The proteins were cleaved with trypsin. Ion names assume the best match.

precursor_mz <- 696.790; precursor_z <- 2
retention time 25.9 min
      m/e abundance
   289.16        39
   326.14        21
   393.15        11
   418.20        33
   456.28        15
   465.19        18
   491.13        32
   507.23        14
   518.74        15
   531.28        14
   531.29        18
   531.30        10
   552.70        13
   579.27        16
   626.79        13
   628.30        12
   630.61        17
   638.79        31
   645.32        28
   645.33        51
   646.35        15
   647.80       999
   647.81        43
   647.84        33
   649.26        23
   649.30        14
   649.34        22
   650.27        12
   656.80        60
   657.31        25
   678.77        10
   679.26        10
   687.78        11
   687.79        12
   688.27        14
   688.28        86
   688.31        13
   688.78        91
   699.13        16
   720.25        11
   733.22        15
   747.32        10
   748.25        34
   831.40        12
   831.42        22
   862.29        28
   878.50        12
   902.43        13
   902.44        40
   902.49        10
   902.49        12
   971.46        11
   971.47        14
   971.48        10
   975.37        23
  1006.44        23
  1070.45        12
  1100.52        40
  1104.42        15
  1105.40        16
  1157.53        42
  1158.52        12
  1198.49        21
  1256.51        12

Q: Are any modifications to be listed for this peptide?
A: Yes, this peptide carries phosphorylation on S4.

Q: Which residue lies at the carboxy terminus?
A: R (arginine).

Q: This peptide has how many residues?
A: Its length is 11 residues.

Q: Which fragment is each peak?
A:
y2 +NR: 289.16
y3 +E: 418.20
y4 +L: 531.29
y5 +N: 645.33
y6 +W: 831.40
y7 +A: 902.44
y9 +ES(ph): 1198.49
b4: 491.13
b6 +AW: 748.25
b7 +N: 862.29
b8 +L: 975.37
b9 +E: 1104.42
y5-NH3: 628.30
y8-H3PO4: 971.47
y9-H3PO4: 1100.52
y10-H3PO4: 1157.53
y10-H3PO4^2: 579.27
b4-H3PO4: 393.15
b6-H3PO4: 650.27
b9-H3PO4: 1006.44
a6: 720.25
p-H3PO4^2: 647.80
p-H2O^2: 687.78
p-NH3^2: 688.28
p-NH3^2 13C: 688.78

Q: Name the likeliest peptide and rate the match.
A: {"HGES(ph)AWNLENR": "secure"}

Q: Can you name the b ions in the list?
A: b4, b6, b7, b8 and b9.

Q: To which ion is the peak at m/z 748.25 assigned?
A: At m/z 748.25 the ion is b6, which denotes the first 6 residues (HGESAW), charge 1+.

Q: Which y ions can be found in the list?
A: y2, y3, y4, y5, y6, y7 and y9.